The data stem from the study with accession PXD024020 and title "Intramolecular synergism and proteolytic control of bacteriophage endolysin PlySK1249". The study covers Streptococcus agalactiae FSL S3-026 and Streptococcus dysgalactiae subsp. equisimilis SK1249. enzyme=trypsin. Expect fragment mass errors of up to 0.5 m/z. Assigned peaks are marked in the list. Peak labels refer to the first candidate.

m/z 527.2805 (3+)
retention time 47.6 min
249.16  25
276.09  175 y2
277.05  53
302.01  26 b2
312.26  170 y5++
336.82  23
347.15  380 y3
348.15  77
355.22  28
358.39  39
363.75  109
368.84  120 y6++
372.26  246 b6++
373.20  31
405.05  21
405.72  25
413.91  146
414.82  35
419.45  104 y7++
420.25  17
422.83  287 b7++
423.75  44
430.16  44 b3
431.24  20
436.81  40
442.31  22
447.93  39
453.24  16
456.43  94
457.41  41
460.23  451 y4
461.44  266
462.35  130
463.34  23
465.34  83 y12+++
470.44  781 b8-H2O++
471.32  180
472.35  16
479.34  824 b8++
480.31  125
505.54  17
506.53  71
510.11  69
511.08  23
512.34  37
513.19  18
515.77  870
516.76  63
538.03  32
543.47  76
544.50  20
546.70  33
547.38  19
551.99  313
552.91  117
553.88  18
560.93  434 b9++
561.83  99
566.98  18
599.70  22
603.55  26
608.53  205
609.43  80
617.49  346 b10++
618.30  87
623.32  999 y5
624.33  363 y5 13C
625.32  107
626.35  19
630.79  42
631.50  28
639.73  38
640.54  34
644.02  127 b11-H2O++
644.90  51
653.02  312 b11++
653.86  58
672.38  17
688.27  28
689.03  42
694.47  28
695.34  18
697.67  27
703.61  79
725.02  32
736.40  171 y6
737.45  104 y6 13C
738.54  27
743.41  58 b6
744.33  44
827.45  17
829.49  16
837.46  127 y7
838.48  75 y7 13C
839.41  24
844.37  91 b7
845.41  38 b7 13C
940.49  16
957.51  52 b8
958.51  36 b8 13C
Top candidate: WDKNQATIYIATR (0.99)
PTMs: none; Calculated mass: 1578.8154 Da; Explained intensity: 59%; Measured neutral mass: 1578.820 Da; Residues whose order the peaks leave open: N4-A6, T12-R13